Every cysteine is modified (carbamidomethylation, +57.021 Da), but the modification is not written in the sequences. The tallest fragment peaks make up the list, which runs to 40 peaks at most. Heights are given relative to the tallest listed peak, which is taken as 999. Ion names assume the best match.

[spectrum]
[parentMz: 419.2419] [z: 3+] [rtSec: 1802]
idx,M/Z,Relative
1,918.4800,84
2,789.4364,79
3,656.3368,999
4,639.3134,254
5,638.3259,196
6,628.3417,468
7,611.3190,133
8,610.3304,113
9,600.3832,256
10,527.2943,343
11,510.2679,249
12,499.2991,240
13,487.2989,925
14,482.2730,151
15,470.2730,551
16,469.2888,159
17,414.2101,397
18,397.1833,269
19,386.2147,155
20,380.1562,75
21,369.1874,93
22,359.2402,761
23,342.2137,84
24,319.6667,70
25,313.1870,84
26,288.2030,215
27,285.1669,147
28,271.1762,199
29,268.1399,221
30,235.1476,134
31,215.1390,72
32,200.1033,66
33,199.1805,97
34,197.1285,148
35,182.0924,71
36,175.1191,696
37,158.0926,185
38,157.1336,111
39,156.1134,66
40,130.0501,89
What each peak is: y(1) 175.1191, y(2) 288.2030, y(3) 359.2402, y(4) 487.2989, y(5) 600.3832, b(2) 285.1669, b(3) 414.2101, b(4) 527.2943, b(5) 656.3368, y(1)-NH3 158.0926, y(2)-NH3 271.1762, y(3)-NH3 342.2137, y(4)-H2O 469.2888, y(4)-NH3 470.2730, b(2)-NH3 268.1399, b(3)-NH3 397.1833, b(4)-NH3 510.2679, b(5)-H2O 638.3259, b(5)-NH3 639.3134, b(5)-H2O^2 319.6667, a(3) 386.2147, a(4) 499.2991, a(5) 628.3417, QA internal 200.1033, IQA internal 313.1870
Match: QRELEIQALR (99%)
Elemental formula: C53H94N18O17 | Monoisotopic mass: 1254.7044 Da | Intensity explained: 84% | Backbone bonds with an ion: 8 of 9 | Precursor neutral mass: 1254.704 Da

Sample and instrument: The sample: run type: standard. Spectra were acquired by HCD fragmentation. Material: synthetic peptides.